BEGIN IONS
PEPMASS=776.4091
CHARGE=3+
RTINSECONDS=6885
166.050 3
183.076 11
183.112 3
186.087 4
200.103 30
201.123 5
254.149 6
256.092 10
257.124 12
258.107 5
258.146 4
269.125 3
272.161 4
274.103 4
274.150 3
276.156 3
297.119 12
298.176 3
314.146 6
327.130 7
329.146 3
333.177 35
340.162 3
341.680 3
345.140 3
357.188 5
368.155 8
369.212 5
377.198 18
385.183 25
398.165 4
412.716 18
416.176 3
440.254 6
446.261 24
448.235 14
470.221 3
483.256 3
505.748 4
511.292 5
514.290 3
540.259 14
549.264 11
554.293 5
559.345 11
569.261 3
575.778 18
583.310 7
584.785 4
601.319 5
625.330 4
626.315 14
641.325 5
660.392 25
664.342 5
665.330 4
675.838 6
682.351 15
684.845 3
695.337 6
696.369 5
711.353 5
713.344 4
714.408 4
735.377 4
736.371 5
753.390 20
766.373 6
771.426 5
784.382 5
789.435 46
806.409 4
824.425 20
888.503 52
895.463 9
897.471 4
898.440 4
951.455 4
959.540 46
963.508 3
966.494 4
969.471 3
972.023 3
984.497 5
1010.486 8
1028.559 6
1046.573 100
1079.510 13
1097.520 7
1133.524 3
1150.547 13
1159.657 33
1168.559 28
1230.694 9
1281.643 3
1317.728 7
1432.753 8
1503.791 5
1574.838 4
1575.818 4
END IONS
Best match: AQGGAPSLAAADSAISAVETLIGEK (confident, 99%)
PTMs: none | Chemical formula: C99H167N27O37 | Bond coverage: 20 of 24 | Organism: Paracoccus denitrificans | Neutral mass: 2326.205 Da
What each peak is: 1046.57 = y10, 888.50 = y8, 959.54 = y9, 789.44 = y7, 333.18 = y3, 1159.66 = y11, 200.10 = b2, 1168.56 = b14, 660.39 = y6, 385.18 = b5, 446.26 = y4, 753.39 = b9, 824.43 = b10, 682.35 = b8, 1079.51 = b13-H2O, 1150.55 = b14-H2O, 297.12 = b4-NH3, 257.12 = b3, 183.08 = b2-NH3, 559.35 = y5, 256.09 = ADS-H2O internal, 895.46 = b11, 1230.69 = y12, 1010.49 = b12, 1432.75 = y14, 368.16 = b5-NH3, 1097.52 = b13, 1317.73 = y13, 254.15 = SLA-H2O internal, 314.15 = b4, 1028.56 = y10-H2O, 258.11 = AAD internal, 1503.79 = y15, 771.43 = y7-H2O, 664.34 = b8-H2O, 369.21 = APSL internal, 201.12 = SL internal, 357.19 = a5, 806.41 = b10-H2O, 258.15 = y2-H2O, 735.38 = b9-H2O, 272.16 = SLA internal, 186.09 = QG internal, 274.10 = ADS internal, 1574.84 = y16, 665.33 = b8-NH3, 1281.64 = b15, 276.16 = y2, 329.15 = AAAD internal, 972.02 = y20^2, 183.11 = SL-H2O internal, 345.14 = AADS internal, 298.18 = PSL internal, 963.51 = y20-NH3^2

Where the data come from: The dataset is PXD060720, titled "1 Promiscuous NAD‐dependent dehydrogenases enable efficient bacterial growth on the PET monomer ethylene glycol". The sample was taken from Paracoccus denitrificans SD1. Sample details: material: cells. Proteolytic enzyme: trypsin. Instrument: Orbitrap Exploris 480; fragmentation: HCD.